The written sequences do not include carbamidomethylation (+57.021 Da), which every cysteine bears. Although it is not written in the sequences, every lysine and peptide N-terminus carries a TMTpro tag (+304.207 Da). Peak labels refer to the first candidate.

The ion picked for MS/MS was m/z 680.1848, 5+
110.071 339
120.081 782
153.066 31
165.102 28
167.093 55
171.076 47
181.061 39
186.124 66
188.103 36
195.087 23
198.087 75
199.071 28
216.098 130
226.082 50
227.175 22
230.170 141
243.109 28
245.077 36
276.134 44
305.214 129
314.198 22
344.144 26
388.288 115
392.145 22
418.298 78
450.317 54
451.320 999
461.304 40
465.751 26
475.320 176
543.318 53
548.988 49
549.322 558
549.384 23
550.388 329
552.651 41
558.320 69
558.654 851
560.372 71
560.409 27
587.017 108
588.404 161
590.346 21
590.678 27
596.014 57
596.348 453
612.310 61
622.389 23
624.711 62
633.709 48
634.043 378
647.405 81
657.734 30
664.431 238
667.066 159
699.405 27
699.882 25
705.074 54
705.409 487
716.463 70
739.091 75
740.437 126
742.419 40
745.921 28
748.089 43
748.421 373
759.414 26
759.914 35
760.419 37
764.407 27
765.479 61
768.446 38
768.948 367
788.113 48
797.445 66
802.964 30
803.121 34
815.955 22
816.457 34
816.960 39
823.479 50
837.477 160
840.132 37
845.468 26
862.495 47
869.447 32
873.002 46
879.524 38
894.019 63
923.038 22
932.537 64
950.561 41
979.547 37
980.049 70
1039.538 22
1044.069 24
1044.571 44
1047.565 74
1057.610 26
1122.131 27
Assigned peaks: 451.320 -> y1 | 550.388 -> y2 | 664.431 -> y3 | 765.479 -> y4 | 879.524 -> y5 | 418.298 -> b1 | 475.320 -> b2 | 588.404 -> b3 | 716.463 -> b4 | 932.537 -> b6 | 1047.565 -> b7 | 740.437 -> b8++ | 768.948 -> b9++ | 837.477 -> b10++ | 558.654 -> b10+++ | 894.019 -> b11++ | 596.348 -> b11+++ | 950.561 -> b12++ | 634.043 -> b12+++ | 667.066 -> b13+++ | 1057.610 -> b14++ | 705.409 -> b14+++ | 1122.131 -> b15++ | 748.421 -> b15+++ | 797.445 -> b16+++ | 840.132 -> b17+++ | 647.405 -> y3-NH3 | 560.409 -> a3 | 167.093 -> internal-GH-CO | 188.103 -> internal-NT-CO | 195.087 -> internal-GH | 198.087 -> internal-NT-H2O | 216.098 -> internal-NT | 227.175 -> internal-II | 243.109 -> internal-QN | 245.077 -> internal-DE | 276.134 -> internal-FQ | 344.144 -> internal-VDE | 392.145 -> internal-DEF | 742.419 -> internal-DKGH | 764.407 -> internal-TDDK | 110.071 -> imm(H) | 120.081 -> imm(F) | 305.214 -> cleaved tag
Peptide call: LGIQTDDKGHIIVDEFQNTNVK, probability 99%
PTMs: only the fixed ones
Molecular formula: C132[13C]21H249N33[15N]6O46
Precursor mass error: +0.2 ppm
Intensity explained: 72%
Cleavages seen: 20 of 21
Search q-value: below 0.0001
Species: Homo sapiens
Measured neutral mass: 3395.888 Da
Residues whose order the peaks leave open: T5-D6

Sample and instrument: The sample under study is from Homo sapiens. Protease for the digest: trypsin. Instrument: Orbitrap Exploris 480 (fragmentation by HCD).